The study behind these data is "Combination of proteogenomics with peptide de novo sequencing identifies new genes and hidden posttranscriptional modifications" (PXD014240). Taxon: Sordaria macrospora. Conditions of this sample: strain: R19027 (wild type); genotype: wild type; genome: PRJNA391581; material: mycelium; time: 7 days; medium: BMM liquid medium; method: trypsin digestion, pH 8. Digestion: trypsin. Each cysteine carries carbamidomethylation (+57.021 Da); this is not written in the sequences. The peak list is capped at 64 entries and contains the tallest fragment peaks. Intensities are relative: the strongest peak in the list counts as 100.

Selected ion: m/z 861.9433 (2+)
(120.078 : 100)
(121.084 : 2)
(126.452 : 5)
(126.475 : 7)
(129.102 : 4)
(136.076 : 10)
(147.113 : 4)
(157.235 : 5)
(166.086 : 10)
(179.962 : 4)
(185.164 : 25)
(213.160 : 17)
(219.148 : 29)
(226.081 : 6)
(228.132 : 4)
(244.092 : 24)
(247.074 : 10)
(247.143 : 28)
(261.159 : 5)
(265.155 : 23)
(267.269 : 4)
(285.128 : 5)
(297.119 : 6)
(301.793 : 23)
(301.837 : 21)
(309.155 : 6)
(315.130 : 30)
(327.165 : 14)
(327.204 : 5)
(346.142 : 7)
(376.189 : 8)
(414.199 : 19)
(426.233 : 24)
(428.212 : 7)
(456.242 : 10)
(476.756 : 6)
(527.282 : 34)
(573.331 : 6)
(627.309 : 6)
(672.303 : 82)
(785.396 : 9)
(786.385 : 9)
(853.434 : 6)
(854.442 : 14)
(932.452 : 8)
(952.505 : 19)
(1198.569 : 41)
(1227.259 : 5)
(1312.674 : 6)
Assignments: 166.086 y(1), 265.155 y(2), 213.160 b(2), 327.204 b(3), 456.242 b(4), 527.282 b(5), 853.434 b(8), 952.505 b(9), 1198.569 b(11), 247.143 y(2)-H2O, 185.164 a(2), 297.119 internal NEA-H2O, 309.155 internal PTQ-H2O, 315.130 internal NEA, 327.165 internal PTQ, 346.142 internal VMD, 376.189 internal DIF, 426.233 internal PTQV, 428.212 internal INEA, 672.303 internal PTQVMD, 120.078 imm(F)
First choice: VINEAPTQVMDIFVF
Confidence: 0.99
Modified residues: none
Elemental formula: C80H123N17O23S
Mass error: +1.3 ppm
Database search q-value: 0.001
Source protein: RCC1-like domain-containing protein (SMACR_00722, A0A8S9A1E7)
Organism: Sordaria macrospora
Neutral mass: 1721.872 Da